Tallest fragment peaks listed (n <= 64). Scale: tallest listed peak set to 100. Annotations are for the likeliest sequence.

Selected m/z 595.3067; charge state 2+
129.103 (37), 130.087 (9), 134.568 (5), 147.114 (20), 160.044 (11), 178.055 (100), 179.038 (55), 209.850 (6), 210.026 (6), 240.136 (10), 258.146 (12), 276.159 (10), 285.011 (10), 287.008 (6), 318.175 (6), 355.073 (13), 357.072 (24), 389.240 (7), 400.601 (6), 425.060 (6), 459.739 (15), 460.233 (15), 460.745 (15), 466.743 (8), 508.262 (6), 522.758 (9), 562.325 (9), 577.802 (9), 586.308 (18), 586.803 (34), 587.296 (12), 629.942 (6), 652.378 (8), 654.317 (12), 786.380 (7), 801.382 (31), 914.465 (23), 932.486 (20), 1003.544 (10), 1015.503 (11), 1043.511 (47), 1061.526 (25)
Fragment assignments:
147.114,y1
276.159,y2
389.240,y3
932.486,y7
466.743,y7++
1061.526,y8
258.146,b2
801.382,b6
914.465,b7
1043.511,b8
129.103,y1-H2O
130.087,y1-NH3
522.758,y8-NH3++
240.136,b2-H2O
654.317,b5-H2O
586.308,precursor-H2O++
586.803,precursor-NH3++
Likeliest peptide: KEEREEIEK (very high)
Modifications: none
Molecular formula: C49H84N14O20
Calculated monoisotopic mass: 1188.5986 Da
Bonds covered: 5 of 8
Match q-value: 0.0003
Organism: Homo sapiens
Precursor neutral mass: 1188.599 Da
Residues the ladder does not order: E3-E6

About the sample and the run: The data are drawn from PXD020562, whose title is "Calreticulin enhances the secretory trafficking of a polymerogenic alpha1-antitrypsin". The sample derives from Homo sapiens. Conditions of this sample: strain: Huh7.5; material: hepatoma cells; treatment: transfected with eYFP-ATZ; extract: GFP-Trap pull-down of eYFP-ATZ. Proteins were cut into peptides with trypsin. Acquired with HCD fragmentation.